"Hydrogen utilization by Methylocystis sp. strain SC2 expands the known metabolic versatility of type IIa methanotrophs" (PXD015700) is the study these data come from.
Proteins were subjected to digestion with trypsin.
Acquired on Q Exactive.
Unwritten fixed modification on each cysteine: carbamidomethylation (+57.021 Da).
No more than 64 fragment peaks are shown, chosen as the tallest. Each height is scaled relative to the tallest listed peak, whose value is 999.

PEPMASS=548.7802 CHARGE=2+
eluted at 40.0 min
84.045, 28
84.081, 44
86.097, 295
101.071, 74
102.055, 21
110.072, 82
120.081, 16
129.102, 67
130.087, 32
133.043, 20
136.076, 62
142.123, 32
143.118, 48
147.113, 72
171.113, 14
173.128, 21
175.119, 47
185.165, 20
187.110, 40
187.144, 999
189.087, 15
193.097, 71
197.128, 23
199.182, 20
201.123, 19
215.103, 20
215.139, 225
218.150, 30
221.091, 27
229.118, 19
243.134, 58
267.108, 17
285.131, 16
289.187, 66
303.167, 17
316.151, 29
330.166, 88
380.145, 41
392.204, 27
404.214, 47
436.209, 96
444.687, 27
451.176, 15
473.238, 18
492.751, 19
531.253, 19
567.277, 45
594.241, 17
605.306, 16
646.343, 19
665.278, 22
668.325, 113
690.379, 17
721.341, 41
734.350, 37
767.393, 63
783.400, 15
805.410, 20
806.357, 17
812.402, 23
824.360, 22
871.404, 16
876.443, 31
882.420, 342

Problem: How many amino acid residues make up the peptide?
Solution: 10 amino acid residues.

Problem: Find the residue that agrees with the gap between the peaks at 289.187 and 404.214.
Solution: Observed 115.027, residue mass 115.027, matched to aspartate (D).

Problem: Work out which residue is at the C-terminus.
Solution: Lysine (K)

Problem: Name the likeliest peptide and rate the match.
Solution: TIDVTYDAAK (0.99)

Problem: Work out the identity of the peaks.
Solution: 84.081 -> imm(K-NH3), 86.097 -> imm(L/I), 129.102 -> y1-H2O, 130.087 -> y1-NH3, 136.076 -> imm(Y), 147.113 -> y1, 187.110 -> DV-CO internal, 187.144 -> a2, 197.128 -> b2-H2O, 201.123 -> y2-NH3, 215.103 -> DV internal, 215.139 -> b2, 218.150 -> y2, 229.118 -> ID internal, 289.187 -> y3, 316.151 -> DVT internal, 330.166 -> b3, 380.145 -> TYD internal, 404.214 -> y4, 567.277 -> y5, 668.325 -> y6, 767.393 -> y7, 882.420 -> y8

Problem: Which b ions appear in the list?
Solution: b2 and b3.